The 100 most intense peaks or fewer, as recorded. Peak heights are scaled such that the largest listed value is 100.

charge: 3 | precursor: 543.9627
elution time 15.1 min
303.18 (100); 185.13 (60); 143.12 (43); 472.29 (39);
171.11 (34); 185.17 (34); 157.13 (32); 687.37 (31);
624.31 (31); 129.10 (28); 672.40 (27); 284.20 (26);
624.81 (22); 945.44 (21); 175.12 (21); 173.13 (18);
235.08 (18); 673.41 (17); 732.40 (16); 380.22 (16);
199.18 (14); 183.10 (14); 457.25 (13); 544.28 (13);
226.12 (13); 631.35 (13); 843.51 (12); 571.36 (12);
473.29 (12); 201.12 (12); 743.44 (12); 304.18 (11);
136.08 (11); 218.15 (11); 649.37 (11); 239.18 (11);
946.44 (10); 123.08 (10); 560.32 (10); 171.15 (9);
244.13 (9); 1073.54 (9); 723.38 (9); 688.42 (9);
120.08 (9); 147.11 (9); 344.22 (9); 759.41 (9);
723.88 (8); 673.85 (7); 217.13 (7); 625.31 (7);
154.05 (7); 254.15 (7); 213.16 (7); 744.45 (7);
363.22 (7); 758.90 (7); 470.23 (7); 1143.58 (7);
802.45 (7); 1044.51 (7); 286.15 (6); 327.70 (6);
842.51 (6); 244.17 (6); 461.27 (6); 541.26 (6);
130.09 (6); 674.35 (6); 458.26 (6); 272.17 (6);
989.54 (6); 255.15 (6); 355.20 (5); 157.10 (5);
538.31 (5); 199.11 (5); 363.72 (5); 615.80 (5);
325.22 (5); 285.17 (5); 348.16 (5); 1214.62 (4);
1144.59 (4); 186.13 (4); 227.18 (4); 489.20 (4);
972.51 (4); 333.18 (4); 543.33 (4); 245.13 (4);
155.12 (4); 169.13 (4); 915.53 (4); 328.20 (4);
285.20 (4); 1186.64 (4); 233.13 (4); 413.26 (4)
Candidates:
1) IAVVPFEDKRGDQR 99%
Monoisotopic mass: 1628.8635 Da | Matched intensity: 35% | Bond coverage: 7 of 13 | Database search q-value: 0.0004 | Species: Nitrospira moscoviensis | Measured neutral mass: 1628.866 Da | Stretches of unproven order: P5-D8, K9-D12
Peak identities: 120.08 [imm F], 157.13 [a2], 175.12 [y1], 185.13 [b2], 186.13 [b2 isotope], 284.20 [b3], 285.17 [y2-H2O], 285.20 [b3 isotope], 286.15 [y2-NH3], 303.18 [y2], 304.18 [y2 isotope], 380.22 [y6²⁺], 457.25 [internal DKRG], 458.26 [internal DKRG isotope], 489.20 [internal PFED], 615.80 [y10-NH3²⁺], 624.31 [y10²⁺], 624.81 [y10²⁺ isotope], 625.31 [y10²⁺ 2nd isotope], 673.85 [y11²⁺], 674.35 [y11²⁺ isotope], 723.38 [y12²⁺], 723.88 [y12²⁺ isotope], 758.90 [y13²⁺], 759.41 [y13²⁺ isotope]
Likely also present: LVSM[Oxidation]ITEGVPEKDAK (3+, m/z 544.96): 147.11 [y1], 213.16 [b2], 218.15 [y2], 333.18 [y3], 461.27 [y4], 560.32 [b5], 687.37 [y6], 1073.54 [y10], 1186.64 [y11]

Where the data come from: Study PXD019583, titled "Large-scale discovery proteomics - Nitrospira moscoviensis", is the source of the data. Organism(s): Nitrospira moscoviensis. Sample details: strain: M-1; genome: NZ_CP011801.1; material: cells; medium: NOB mineral salts medium with nitrite; setting: membrane bioreactor, steady state; extract: membrane protein fraction (DDM solubilised). Protease for the digest: trypsin. Instrument = Q Exactive.